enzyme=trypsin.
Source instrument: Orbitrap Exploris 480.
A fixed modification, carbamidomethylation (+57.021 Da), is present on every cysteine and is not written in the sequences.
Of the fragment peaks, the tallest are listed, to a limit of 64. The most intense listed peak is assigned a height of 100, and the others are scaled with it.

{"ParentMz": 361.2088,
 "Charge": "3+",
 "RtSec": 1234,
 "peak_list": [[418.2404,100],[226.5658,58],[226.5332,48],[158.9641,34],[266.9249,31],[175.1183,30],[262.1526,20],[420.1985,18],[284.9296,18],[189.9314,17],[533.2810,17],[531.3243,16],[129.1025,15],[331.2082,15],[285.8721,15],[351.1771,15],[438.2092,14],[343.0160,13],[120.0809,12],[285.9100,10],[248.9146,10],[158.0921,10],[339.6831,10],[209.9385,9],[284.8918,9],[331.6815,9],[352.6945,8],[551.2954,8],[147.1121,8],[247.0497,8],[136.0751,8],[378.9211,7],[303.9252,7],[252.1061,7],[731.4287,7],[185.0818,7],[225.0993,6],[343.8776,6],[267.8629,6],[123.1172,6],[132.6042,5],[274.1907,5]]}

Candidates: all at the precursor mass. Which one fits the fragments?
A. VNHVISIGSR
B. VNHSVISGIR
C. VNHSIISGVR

C. Matches (b and y ions) = 4 for A, 4 for B and 8 for C.

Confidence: secure, 99%
Fragment ions: y4 (418.2404), y1 (175.1183), b4-18 (420.1985), b5-18 (533.2810), y5 (531.3243), y3 (331.2082), b3 (351.1771), b4 (438.2092), y1-17 (158.0921), b5 (551.2954), y2 (274.1907)